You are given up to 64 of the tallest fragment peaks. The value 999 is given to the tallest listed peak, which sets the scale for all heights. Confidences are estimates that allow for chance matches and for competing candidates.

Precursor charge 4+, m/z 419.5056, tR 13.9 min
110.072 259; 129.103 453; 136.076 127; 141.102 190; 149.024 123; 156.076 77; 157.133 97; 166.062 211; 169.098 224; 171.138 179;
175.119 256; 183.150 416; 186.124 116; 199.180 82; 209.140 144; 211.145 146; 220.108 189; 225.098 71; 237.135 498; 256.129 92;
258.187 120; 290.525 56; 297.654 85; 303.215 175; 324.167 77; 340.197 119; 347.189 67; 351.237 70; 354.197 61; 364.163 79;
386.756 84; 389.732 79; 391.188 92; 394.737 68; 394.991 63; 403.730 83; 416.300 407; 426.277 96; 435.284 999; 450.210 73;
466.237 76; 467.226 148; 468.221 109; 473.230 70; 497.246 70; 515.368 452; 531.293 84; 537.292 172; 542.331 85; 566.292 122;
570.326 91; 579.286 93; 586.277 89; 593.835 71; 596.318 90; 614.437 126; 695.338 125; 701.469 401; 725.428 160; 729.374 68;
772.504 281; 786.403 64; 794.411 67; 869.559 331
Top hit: VHSSGKPIPASVVLKR (prob. 99%)
Molecular formula: C75H131N23O20
Mass error: -0.5 ppm
Bond coverage: 14 of 15
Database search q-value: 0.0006
Protein: A-kinase anchor protein 4 (AKAP4, Q5JQC9)
Residues: 354-369
Neutral mass: 1673.993 Da
Order not shown by the fragments: S4-G5
What each peak is: 110.072 Imm-H; 141.102 internal PA-CO; 169.098 internal PA; 175.119 y(1); 183.150 internal PI-CO; 186.124 internal GK; 209.140 a(2); 211.145 internal PI; 225.098 internal HS; 237.135 b(2); 256.129 internal PAS; 258.187 y(4)²⁺; 290.525 y(8)³⁺; 303.215 y(2); 324.167 b(3); 347.189 b(7)²⁺; 351.237 y(6)²⁺; 386.756 y(7)²⁺; 394.737 y(15)⁴⁺; 394.991 y(15)⁴⁺ iso1; 403.730 b(8)²⁺; 416.300 y(3); 426.277 y(8)-H2O²⁺; 435.284 y(8)²⁺; 450.210 b(5)-H2O; 468.221 b(5); 515.368 y(4); 531.293 b(11)²⁺; 579.286 b(6)-NH3; 596.318 b(6); 614.437 y(5); 701.469 y(6); 772.504 y(7); 869.559 y(8)

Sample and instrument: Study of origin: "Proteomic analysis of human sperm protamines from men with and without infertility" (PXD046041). The sample analysed here came from Homo sapiens. The study assesses protamine isoforms and post-translational modifications in human sperm to find how they differ in infertile men with reduced sperm motility or low sperm count. Sperm from fertile normozoospermic men, infertile asthenozoospermic men and infertile oligoasthenoteratozoospermic men were analysed by top-down and bottom-up LC-MS. These bottom-up runs digest gel-isolated protamine bands with trypsin, chymotrypsin or elastase. Sample details: material: sperm; extract: acid-extracted protamines, gel bands of protamine 1 and 2. Protein digestion was performed with trypsin. Mass spectrometer: Orbitrap Fusion Lumos.